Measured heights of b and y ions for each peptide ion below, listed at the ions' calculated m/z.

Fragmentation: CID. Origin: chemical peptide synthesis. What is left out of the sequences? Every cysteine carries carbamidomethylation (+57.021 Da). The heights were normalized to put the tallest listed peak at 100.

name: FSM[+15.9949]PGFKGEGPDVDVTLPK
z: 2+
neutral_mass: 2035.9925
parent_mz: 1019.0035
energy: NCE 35
mz_array: [357.2496, 382.1431, 458.2973, 492.2740, 527.7368, 536.2173, 557.3657, 576.2631, 585.3060, 633.7766, 672.3926, 677.8643, 683.2858, 740.8243, 751.3985, 771.4611, 779.9092, 790.3585, 811.3807, 828.4356, 840.8823, 868.4022, 886.4880, 897.4244, 901.9533, 945.9507, 983.5408, 997.4448, 1040.5623, 1054.4662, 1151.5190, 1169.6049, 1226.6263, 1266.5459, 1354.7213, 1365.6144, 1480.6414, 1501.7897, 1558.8112, 1579.7097, 1655.8639, 1680.7574, 1793.8414]
intensity_array: [3, 3, 8, 1, 2, 2, 28, 2, 2, 2, 9, 4, 10, 2, 4, 32, 4, 2, 8, 100, 11, 5, 4, 6, 15, 7, 15, 32, 32, 3, 4, 8, 57, 20, 21, 5, 20, 2, 3, 6, 16, 5, 33]
label: ["y3", "b3", "y4", "y9++", "b10++", "b5", "y5", "b11++", "y11++", "b12++", "y6", "y13++", "b6", "b14++", "y14++", "y7", "y15++", "b15++", "b7", "y16++", "b16++", "b8", "y8", "b17++", "y17++", "b18++", "y9", "b9", "y10", "b10", "b11", "y11", "y12", "b12", "y13", "b13", "b14", "y14", "y15", "b15", "y16", "b16", "b17"]

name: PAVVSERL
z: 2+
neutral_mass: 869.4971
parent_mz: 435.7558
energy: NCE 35
mz_array: [169.0972, 268.1656, 288.2030, 351.7109, 367.2340, 370.2085, 417.2456, 454.2660, 504.2776, 583.3086, 603.3461, 702.4145, 739.4097, 773.4516]
intensity_array: [59, 54, 5, 1, 22, 21, 13, 4, 80, 1, 100, 96, 3, 23]
label: ["b2", "b3", "y2", "y6++", "b4", "b7++", "y3", "b5", "y4", "b6", "y5", "y6", "b7", "y7"]

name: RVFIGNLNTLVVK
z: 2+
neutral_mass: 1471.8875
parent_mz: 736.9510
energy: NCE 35
mz_array: [246.1812, 256.1768, 337.2158, 344.2005, 345.2496, 400.7425, 403.2452, 457.7640, 458.3337, 479.2900, 508.2878, 516.3293, 535.8320, 559.3813, 564.8298, 573.3508, 609.3663, 614.3641, 663.8983, 673.4243, 687.3937, 786.5084, 800.4777, 900.5513, 914.5207, 957.5728, 1015.5684, 1070.6569, 1128.6523, 1217.7252, 1227.7208, 1316.7937, 1326.7892]
intensity_array: [16, 1, 1, 1, 12, 5, 6, 3, 9, 2, 56, 11, 4, 6, 18, 5, 3, 17, 6, 11, 15, 4, 23, 5, 18, 8, 42, 4, 59, 3, 100, 4, 56]
label: ["y2", "b2", "y6++", "b6++", "y3", "b7++", "b3", "b8++", "y4", "y9++", "b9++", "b4", "y10++", "y5", "b10++", "b5", "y11++", "b11++", "b12++", "y6", "b6", "y7", "b7", "y8", "b8", "y9", "b9", "y10", "b10", "y11", "b11", "y12", "b12"]

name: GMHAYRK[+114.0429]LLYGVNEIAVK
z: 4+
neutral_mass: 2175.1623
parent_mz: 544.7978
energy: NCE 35
mz_array: [199.0863, 215.6548, 239.4481, 246.1812, 280.1761, 317.2183, 320.1607, 326.1281, 337.1976, 357.8554, 358.6685, 386.7318, 395.5501, 397.1653, 415.2425, 430.3024, 449.9045, 468.9117, 479.7374, 487.6206, 496.7742, 501.9345, 536.2795, 553.3162, 559.3450, 560.2286, 582.9630, 592.8215, 594.0087, 609.8583, 617.6877, 620.6577, 644.3367, 663.3740, 673.3879, 674.3531, 677.3595, 702.8639, 707.0542, 716.3297, 730.9272, 752.3981, 772.4564, 809.4196, 829.4778, 873.9409, 958.4676, 966.0015, 992.5411]
intensity_array: [3, 2, 1, 5, 1, 22, 7, 4, 23, 3, 4, 11, 6, 3, 2, 40, 19, 15, 8, 8, 30, 72, 48, 3, 27, 13, 37, 23, 10, 4, 9, 12, 10, 16, 100, 70, 8, 64, 3, 5, 10, 48, 4, 9, 8, 19, 3, 5, 1]
label: ["b4++", "y4++", "b6+++", "y2", "y5++", "y3", "b7+++", "b3", "y6++", "b8+++", "b6++", "y7++", "b9+++", "b4", "y8++", "y4", "b10+++", "b11+++", "b7++", "y12+++", "y9++", "b12+++", "b8++", "y10++", "y5", "b5", "b14+++", "b9++", "y14+++", "y11++", "y15+++", "b15+++", "b16+++", "y16+++", "y6", "b10++", "b17+++", "b11++", "y17+++", "b6", "y12++", "b12++", "y7", "b13++", "y8", "b14++", "b7", "b16++", "y9"]

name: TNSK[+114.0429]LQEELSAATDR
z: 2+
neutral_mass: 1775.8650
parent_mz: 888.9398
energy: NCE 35
mz_array: [290.1459, 391.1936, 431.7169, 458.2302, 462.2307, 496.2382, 522.7515, 533.2678, 545.2678, 560.2675, 579.2935, 620.2998, 658.3519, 693.8466, 733.3839, 737.8784, 744.3704, 781.3945, 786.4105, 801.8839, 838.4159, 862.4265, 915.4531, 991.4691, 1044.4956, 1119.5277, 1157.5797, 1232.6117, 1244.6117, 1315.6488, 1386.6859, 1474.7496, 1487.7336, 1561.7816, 1602.7606]
intensity_array: [3, 18, 2, 2, 54, 1, 2, 25, 12, 3, 6, 54, 23, 7, 38, 13, 2, 100, 15, 5, 10, 63, 17, 44, 12, 56, 24, 48, 13, 19, 12, 3, 4, 4, 7]
label: ["y2", "y3", "y8++", "b7++", "y4", "y9++", "b8++", "y5", "b4", "y10++", "b9++", "y6", "b5", "b12++", "y7", "y12++", "b13++", "y13++", "b6", "b14++", "y14++", "y8", "b7", "y9", "b8", "y10", "b9", "y11", "b10", "b11", "b12", "y12", "b13", "y13", "b14"]

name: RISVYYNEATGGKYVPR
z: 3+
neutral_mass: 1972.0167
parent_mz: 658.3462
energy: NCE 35
mz_array: [270.1924, 272.1717, 331.7029, 357.2245, 360.2136, 371.2401, 388.7243, 391.7134, 439.2481, 448.7349, 456.2929, 474.7667, 513.2562, 534.3035, 539.2880, 548.7747, 596.3094, 599.2986, 619.3562, 627.8093, 662.3984, 677.8411, 719.4199, 720.3675, 759.3728, 776.4413, 782.4196, 801.8992, 808.9070, 851.4334, 852.4230, 877.4890, 896.4625, 899.9598, 908.9650, 948.5261, 1025.5051, 1077.5687, 1096.5422, 1191.6117, 1197.5898, 1254.6113, 1311.6328]
intensity_array: [2, 25, 5, 4, 7, 21, 26, 3, 49, 7, 22, 37, 37, 100, 15, 4, 16, 11, 61, 3, 10, 6, 40, 20, 11, 90, 57, 24, 3, 20, 18, 88, 44, 8, 18, 40, 56, 8, 33, 5, 13, 8, 9]
label: ["b2", "y2", "y5++", "b3", "y6++", "y3", "y7++", "b6++", "y8++", "b7++", "b4", "y9++", "b8++", "y4", "y10++", "b9++", "y11++", "b10++", "b5", "b11++", "y5", "y12++", "y6", "b13++", "y13++", "y7", "b6", "b14++", "y14++", "b15++", "y15++", "y8", "b7", "b16++", "y16++", "y9", "b8", "y10", "b9", "y11", "b10", "b11", "b12"]

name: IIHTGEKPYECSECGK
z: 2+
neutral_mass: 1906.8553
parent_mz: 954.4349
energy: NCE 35
mz_array: [364.1649, 465.2820, 493.2075, 516.6917, 522.3035, 580.2396, 629.2656, 651.3461, 664.8188, 693.7869, 708.3348, 722.2976, 740.2702, 772.8561, 779.4410, 841.3509, 852.8715, 869.3128, 876.4938, 881.3822, 897.8929, 1032.3761, 1039.5571, 1129.4288, 1168.5997, 1257.5238, 1328.6304, 1386.5664, 1415.6624, 1443.5879, 1544.6356, 1681.6945, 1761.7571]
intensity_array: [35, 7, 6, 3, 2, 6, 2, 31, 1, 2, 3, 2, 22, 18, 38, 91, 9, 10, 2, 14, 6, 3, 11, 100, 16, 24, 5, 10, 3, 29, 37, 2, 2]
label: ["y3", "b4", "y4", "y8++", "b5", "y5", "y10++", "b6", "b11++", "y11++", "b12++", "y12++", "y6", "b13++", "b7", "y14++", "b14++", "y7", "b8", "b15++", "y15++", "y8", "b9", "y9", "b10", "y10", "b11", "y11", "b12", "y12", "y13", "y14", "b15"]

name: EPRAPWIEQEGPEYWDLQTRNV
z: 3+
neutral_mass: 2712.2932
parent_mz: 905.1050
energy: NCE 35
mz_array: [365.7140, 369.1901, 383.2037, 388.2303, 425.7321, 454.2408, 489.2780, 490.2534, 516.2671, 554.2827, 597.7988, 617.3365, 618.8040, 647.3148, 662.3200, 695.8411, 710.8464, 730.4206, 737.3729, 739.3572, 760.3624, 803.8784, 841.8941, 845.4476, 850.4570, 867.9077, 932.4290, 934.9338, 979.4996, 988.9711, 992.4472, 1031.5269, 1048.9893, 1082.0107, 1107.5582, 1113.0186, 1130.5371, 1163.5424, 1166.0557, 1194.5902, 1236.6007, 1241.5929, 1244.1062, 1292.6326, 1293.6222, 1298.6144, 1323.6328, 1390.6750, 1420.6855, 1477.7070, 1519.7175, 1606.7496, 1863.8508]
intensity_array: [4, 2, 1, 18, 3, 6, 56, 15, 6, 7, 8, 54, 26, 10, 1, 7, 72, 57, 13, 56, 19, 22, 94, 100, 40, 31, 28, 58, 21, 9, 22, 89, 62, 2, 15, 75, 20, 28, 5, 30, 32, 81, 6, 27, 32, 16, 3, 1, 18, 25, 3, 6, 1]
label: ["y6++", "b6++", "b3", "y3", "b7++", "b4", "y4", "b8++", "y8++", "b9++", "y9++", "y5", "b10++", "b11++", "y10++", "b12++", "y11++", "y6", "b6", "y12++", "b13++", "y13++", "b14++", "y7", "b7", "y14++", "y15++", "b15++", "b8", "y16++", "b16++", "y8", "b17++", "y17++", "b9", "b18++", "y18++", "b19++", "y19++", "y9", "b10", "b20++", "y20++", "y21++", "b11", "b21++", "y10", "b12", "y11", "y12", "b13", "y13", "y15"]

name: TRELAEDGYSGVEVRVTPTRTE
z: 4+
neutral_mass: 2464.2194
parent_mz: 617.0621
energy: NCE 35
mz_array: [302.1585, 350.6848, 352.6823, 405.2092, 408.1983, 429.5736, 436.7090, 477.5914, 480.2671, 500.2827, 506.2569, 518.2407, 529.8013, 531.9459, 550.9531, 554.9409, 561.7567, 571.3198, 587.9637, 589.2953, 590.2675, 594.3226, 603.3097, 621.6463, 639.8017, 643.8568, 672.3675, 693.6833, 700.3624, 704.3574, 715.8835, 736.6974, 739.7134, 773.3960, 788.7312, 797.4152, 803.4258, 815.3893, 825.9259, 831.9077, 872.4108, 881.4420, 883.4394, 931.9658, 1035.4741]
intensity_array: [2, 1, 1, 1, 4, 2, 2, 12, 2, 4, 1, 11, 12, 5, 2, 4, 9, 2, 4, 3, 4, 13, 10, 1, 5, 10, 30, 2, 6, 5, 100, 3, 2, 8, 3, 9, 1, 5, 5, 2, 6, 3, 5, 1, 5]
label: ["y5++", "b6++", "y6++", "y3", "b7++", "y11+++", "b8++", "y13+++", "y8++", "b4", "y4", "b9++", "y9++", "y14+++", "y15+++", "b15+++", "b10++", "b5", "b16+++", "y16+++", "b11++", "y10++", "y5", "b17+++", "b12++", "y11++", "y12++", "y19+++", "b6", "y6", "y13++", "y20+++", "b20+++", "b21+++", "y21+++", "y14++", "y7", "b7", "y15++", "b15++", "b8", "b16++", "y16++", "b17++", "b9"]

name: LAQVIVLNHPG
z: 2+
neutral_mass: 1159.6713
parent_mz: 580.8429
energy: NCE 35
mz_array: [173.0921, 185.1284, 310.1510, 313.1870, 412.2554, 424.1939, 488.7823, 494.8005, 524.3009, 525.3395, 537.2780, 543.3269, 624.4079, 636.3464, 737.4920, 749.4304, 848.4988, 851.5349, 976.5574, 988.5938, 1047.5946]
intensity_array: [10, 5, 18, 29, 41, 77, 53, 6, 9, 68, 100, 16, 62, 100, 47, 79, 34, 15, 5, 45, 1]
label: ["y2", "b2", "y3", "b3", "b4", "y4", "y9++", "b9++", "y10++", "b5", "y5", "b10++", "b6", "y6", "b7", "y7", "y8", "b8", "y9", "b9", "y10"]

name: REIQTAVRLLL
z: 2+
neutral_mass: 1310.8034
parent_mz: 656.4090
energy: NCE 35
mz_array: [245.1860, 286.1510, 350.1928, 399.2350, 477.7776, 513.8372, 514.3712, 527.2936, 534.3196, 590.8617, 613.4396, 628.3413, 684.4767, 699.3784, 785.5244, 798.4468, 913.5829, 1026.6670, 1155.7096]
intensity_array: [9, 9, 6, 11, 100, 6, 9, 14, 40, 63, 9, 37, 11, 43, 14, 29, 20, 34, 29]
label: ["y2", "b2", "b6++", "b3", "b8++", "y9++", "y4", "b4", "b9++", "b10++", "y5", "b5", "y6", "b6", "y7", "b7", "y8", "y9", "y10"]

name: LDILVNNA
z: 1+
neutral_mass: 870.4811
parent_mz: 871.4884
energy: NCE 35
mz_array: [318.1408, 342.2024, 417.2092, 455.2864, 530.2933, 554.3548, 643.3774, 668.3978, 758.4043, 782.4407]
intensity_array: [5, 20, 22, 16, 13, 100, 17, 50, 2, 56]
label: ["y3", "b3", "y4", "b4", "y5", "b5", "y6", "b6", "y7", "b7"]

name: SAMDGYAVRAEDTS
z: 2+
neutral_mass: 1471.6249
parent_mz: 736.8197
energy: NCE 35
mz_array: [290.1169, 322.1245, 405.1439, 424.7090, 451.1671, 462.1653, 476.2213, 506.2407, 522.2042, 534.7515, 576.2611, 592.2650, 625.2286, 633.7746, 657.7852, 678.3053, 684.2985, 693.3037, 696.2657, 777.3737, 795.3342, 848.4108, 951.4353, 1011.4742, 1022.4724, 1068.4956, 1151.5150, 1183.5226, 1266.5419]
intensity_array: [1, 5, 7, 9, 2, 1, 2, 2, 9, 1, 3, 2, 14, 15, 27, 69, 100, 4, 12, 32, 24, 34, 28, 6, 12, 15, 31, 11, 14]
label: ["b3", "y3", "b4", "y8++", "y4", "b5", "b9++", "y9++", "y5", "y10++", "b11++", "y11++", "b6", "b12++", "y12++", "y6", "b13++", "y13++", "b7", "y7", "b8", "y8", "b9", "y9", "b10", "y10", "b11", "y11", "b12"]